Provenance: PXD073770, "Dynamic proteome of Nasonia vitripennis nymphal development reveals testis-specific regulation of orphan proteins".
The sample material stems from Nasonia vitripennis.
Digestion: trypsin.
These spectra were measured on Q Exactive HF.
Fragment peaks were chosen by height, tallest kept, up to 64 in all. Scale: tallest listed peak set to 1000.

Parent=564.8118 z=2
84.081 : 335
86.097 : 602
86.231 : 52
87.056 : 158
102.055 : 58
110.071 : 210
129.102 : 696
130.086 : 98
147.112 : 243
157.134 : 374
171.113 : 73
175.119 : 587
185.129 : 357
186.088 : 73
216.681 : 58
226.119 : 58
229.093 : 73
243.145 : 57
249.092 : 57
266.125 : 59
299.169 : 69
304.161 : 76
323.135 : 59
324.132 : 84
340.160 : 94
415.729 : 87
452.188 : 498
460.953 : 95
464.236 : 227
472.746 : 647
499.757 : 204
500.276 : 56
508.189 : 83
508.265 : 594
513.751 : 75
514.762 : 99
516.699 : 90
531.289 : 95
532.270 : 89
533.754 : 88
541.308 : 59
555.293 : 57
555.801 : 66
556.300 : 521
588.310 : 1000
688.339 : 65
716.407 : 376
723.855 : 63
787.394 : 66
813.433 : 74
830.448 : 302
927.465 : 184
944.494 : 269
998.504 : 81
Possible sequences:
1. LANNKGNIER, 99%
Monoisotopic mass: 1127.6047 Da; Explained intensity: 70%; Cleavages seen: 8 of 9; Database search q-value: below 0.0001; Source protein: Uncharacterized protein (100123908, A0A7M7QZR4); Taxon: Nasonia vitripennis; Residues the ladder does not order: N7-I8
Fragment ions:
84.081 K-NH3 immonium
86.097 L/I immonium
87.056 N immonium
102.055 E immonium
157.134 a2+
175.119 y1+
185.129 b2+
186.088 int AN
229.093 int NN
243.145 int NK
299.169 b3+
304.161 y2+
415.729 y7++
464.236 y8-NH3++
472.746 y8++
499.757 y9-NH3++
508.265 y9++
531.289 y4+
541.308 b5+
555.801 parent-H2O++
556.300 parent-NH3++
588.310 y5+
716.407 y6+
813.433 y7-NH3+
830.448 y7+
927.465 y8-NH3+
944.494 y8+
998.504 y9-NH3+